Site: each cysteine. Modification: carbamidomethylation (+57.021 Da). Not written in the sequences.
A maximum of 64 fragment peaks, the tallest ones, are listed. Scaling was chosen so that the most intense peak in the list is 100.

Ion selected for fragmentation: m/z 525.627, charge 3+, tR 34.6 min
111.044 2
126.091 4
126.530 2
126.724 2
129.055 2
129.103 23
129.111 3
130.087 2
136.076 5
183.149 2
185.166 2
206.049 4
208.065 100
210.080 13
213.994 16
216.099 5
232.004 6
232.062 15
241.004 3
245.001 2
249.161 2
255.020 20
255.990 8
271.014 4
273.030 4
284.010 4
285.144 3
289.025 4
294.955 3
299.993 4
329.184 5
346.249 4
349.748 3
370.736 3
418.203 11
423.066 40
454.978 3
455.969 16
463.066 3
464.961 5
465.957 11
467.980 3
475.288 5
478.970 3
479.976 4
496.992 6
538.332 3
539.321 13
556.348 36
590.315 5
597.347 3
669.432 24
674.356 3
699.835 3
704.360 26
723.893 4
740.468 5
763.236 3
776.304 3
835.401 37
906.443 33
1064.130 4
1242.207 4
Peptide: KVISQIAMNDEKAK (0.99)
Chemical formula: C67H119N19O22S
Theoretical neutral mass: 1573.8498 Da
Intensity explained: 40%
Measured neutral mass: 1573.859 Da
Order not shown by the fragments: I3-Q5, K12-K14
Marked peaks:
129.103 → y_1-H2O
130.087 → y_1-NH3
329.184 → int. ISQ
346.249 → y_3
370.736 → b_7²⁺
418.203 → y_7²⁺
475.288 → y_4
538.332 → b_5-H2O
539.321 → b_5-NH3
556.348 → b_5
590.315 → y_5
669.432 → b_6
674.356 → y_12²⁺
704.360 → y_6
723.893 → y_13²⁺
740.468 → b_7
835.401 → y_7
906.443 → y_8

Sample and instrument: The sample under study is from Homo sapiens. Enzyme: trypsin. The fragments were produced by HCD.